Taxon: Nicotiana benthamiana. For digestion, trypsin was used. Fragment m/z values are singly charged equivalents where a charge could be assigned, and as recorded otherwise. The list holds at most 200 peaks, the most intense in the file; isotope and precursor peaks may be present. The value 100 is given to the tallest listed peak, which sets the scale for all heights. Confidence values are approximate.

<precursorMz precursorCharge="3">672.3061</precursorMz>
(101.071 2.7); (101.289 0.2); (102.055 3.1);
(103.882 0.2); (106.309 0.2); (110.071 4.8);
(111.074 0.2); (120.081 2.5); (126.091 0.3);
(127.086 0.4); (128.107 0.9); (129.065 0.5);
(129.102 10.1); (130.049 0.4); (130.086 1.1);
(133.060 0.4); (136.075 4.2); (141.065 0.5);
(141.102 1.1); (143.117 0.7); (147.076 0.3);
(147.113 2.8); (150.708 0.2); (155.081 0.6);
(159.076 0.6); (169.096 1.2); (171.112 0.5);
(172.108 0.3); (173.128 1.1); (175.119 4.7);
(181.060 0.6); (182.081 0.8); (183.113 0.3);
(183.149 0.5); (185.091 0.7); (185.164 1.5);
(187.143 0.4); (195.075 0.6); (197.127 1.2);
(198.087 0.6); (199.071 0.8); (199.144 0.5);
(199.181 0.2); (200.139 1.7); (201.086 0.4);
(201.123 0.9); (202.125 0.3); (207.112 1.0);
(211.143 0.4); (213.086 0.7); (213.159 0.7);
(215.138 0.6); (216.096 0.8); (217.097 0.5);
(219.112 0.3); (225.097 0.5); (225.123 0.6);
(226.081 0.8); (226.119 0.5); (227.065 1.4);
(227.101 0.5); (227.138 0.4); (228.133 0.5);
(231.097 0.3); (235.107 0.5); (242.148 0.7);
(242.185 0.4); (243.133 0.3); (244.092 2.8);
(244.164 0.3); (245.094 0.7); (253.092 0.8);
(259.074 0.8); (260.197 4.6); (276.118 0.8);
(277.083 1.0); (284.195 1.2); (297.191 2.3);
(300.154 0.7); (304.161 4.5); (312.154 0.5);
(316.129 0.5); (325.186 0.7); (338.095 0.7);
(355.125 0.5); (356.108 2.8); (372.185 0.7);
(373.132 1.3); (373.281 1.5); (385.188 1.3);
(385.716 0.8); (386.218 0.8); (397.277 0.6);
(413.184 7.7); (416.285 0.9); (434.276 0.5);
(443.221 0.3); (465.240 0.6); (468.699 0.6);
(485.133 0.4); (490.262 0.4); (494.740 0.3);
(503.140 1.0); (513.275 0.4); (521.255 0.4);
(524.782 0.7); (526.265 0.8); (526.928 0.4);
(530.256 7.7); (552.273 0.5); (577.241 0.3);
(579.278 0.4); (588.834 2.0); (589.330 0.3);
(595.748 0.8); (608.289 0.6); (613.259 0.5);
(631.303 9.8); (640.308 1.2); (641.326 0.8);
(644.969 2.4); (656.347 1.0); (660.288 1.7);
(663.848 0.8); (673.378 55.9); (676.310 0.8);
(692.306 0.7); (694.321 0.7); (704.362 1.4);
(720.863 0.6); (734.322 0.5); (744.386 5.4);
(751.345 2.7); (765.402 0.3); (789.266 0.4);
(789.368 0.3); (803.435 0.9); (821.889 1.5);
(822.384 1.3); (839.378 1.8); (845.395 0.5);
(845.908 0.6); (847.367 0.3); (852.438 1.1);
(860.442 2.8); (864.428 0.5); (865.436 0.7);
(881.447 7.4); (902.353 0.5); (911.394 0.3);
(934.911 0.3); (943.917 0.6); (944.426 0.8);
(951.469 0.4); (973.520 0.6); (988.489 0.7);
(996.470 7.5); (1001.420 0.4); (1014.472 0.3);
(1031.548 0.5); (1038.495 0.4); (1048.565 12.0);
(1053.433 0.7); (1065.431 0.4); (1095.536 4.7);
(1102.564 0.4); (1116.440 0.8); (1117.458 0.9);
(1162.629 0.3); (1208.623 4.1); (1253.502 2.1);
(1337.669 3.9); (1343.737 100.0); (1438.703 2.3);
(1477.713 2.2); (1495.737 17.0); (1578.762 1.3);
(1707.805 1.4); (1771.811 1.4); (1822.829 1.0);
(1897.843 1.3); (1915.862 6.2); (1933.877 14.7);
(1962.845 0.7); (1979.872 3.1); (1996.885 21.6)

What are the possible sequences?
- QDEM(+15.99)GTELVDHLTPEER [99%]

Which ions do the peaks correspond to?
m/z 101.071: a1
m/z 102.055: imm(E)
m/z 110.071: imm(H)
m/z 111.074: imm(H)+i
m/z 175.119: y1
m/z 216.096: a2
m/z 226.081: b2-H2O
m/z 227.065: b2-NH3
m/z 244.092: b2
m/z 245.094: b2+i
m/z 304.161: y2
m/z 355.125: b3-H2O
m/z 356.108: b3-NH3
m/z 373.132: b3
m/z 503.140: b4-NH3
m/z 530.256: y4
m/z 631.303: y5
m/z 734.322: b13-H2O^2
m/z 744.386: y6
m/z 789.266: b7-H2O
m/z 821.889: y14^2
m/z 822.384: y14^2+i
m/z 847.367: b15-H2O^2
m/z 881.447: y7
m/z 902.353: b8-H2O
m/z 934.911: y16-H2O^2
m/z 943.917: y16^2
m/z 944.426: y16^2+i
m/z 996.470: y8
m/z 1001.420: b9-H2O
m/z 1095.536: y9
m/z 1116.440: b10-H2O
m/z 1208.623: y10
m/z 1253.502: b11-H2O
m/z 1337.669: y11
m/z 1438.703: y12
m/z 1477.713: y13-H2O
m/z 1495.737: y13
m/z 1578.762: y14-CH4SO
m/z 1707.805: y15-CH4SO
m/z 1771.811: y15

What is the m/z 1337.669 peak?
Peak m/z 1337.669 -> y11: the last 11 residues (ELVDHLTPEER), charge 1+.

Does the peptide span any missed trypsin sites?
Count: 0.

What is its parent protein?
Structural maintenance of chromosomes protein (LOC104247532, A0A1U7YCM6, Nicotiana sylvestris), residues 768 to 784 (other genes whose proteins hold it: 1).